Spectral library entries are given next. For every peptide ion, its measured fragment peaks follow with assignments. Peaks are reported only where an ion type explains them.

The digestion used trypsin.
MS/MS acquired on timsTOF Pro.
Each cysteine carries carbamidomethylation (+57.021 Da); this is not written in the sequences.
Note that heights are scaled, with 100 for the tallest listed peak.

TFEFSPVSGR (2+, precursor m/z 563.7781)
221.126 9 a2
249.121 10 b2
277.119 4 int FE
302.144 4 y3-NH3
319.169 3 y3
360.154 1 b3-H2O
378.168 10 b3
401.210 3 y4-NH3
418.240 4 y4
497.280 3 y5-H2O
498.265 15 y5-NH3
515.291 47 y5
584.316 5 y6-H2O
585.294 3 y6-NH3
602.324 63 y6
612.263 1 b5
731.373 8 y7-H2O
749.391 100 y7
860.422 16 y8-H2O
878.435 95 y8
How sure: confident, 99%

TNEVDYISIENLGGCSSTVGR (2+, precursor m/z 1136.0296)
345.137 1 b3
432.254 1 y4
444.205 2 b4
458.184 2 int NEVD
542.205 2 b5-NH3
559.231 2 b5
606.318 3 y6
722.294 13 b6
766.344 1 y7
807.378 2 a7
818.352 3 b7-NH3
823.366 4 y8
835.380 12 b7
880.388 13 y9
904.397 4 b8-H2O
922.419 1 b8
993.478 4 y10
1017.489 2 b9-H2O
1107.527 2 y11
1108.524 2 y11 isotope
1164.526 2 b10
1236.566 7 y12
1349.642 1 y13
1436.675 3 y14
2271.048 100 parent
How sure: confident, 99%